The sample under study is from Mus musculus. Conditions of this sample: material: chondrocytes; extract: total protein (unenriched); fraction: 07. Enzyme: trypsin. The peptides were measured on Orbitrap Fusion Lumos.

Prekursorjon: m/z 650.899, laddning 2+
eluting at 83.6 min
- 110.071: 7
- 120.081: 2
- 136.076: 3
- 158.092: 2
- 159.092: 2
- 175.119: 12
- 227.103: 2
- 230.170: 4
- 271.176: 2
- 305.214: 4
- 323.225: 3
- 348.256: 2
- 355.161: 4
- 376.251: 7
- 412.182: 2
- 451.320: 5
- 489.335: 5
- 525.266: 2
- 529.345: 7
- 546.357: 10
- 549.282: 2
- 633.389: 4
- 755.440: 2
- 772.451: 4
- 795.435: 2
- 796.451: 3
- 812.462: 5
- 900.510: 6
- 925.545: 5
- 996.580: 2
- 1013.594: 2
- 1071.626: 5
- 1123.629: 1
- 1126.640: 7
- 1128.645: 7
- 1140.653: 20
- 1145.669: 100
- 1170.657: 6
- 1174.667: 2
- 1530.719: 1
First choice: (tmtpro)-ALGPEQLLR (secure, 99%)
Matched intensity: 30% | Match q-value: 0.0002 | From protein: Guanine nucleotide-binding protein-like 1 (Gnl1, P36916) | Precursor neutral mass: 1299.783 Da
Peak labels:
* 158.092 = y1-NH3
* 175.119 = y1
* 271.176 = y2-NH3
* 305.214 = whole tag
* 348.256 = a1
* 355.161 = internal-PEQ
* 376.251 = b1
* 412.182 = internal-GPEQ
* 489.335 = b2
* 529.345 = y4
* 546.357 = b3
* 755.440 = y6
* 772.451 = b5
* 795.435 = y7-NH3
* 812.462 = y7
* 900.510 = b6
* 925.545 = y8
* 1013.594 = b7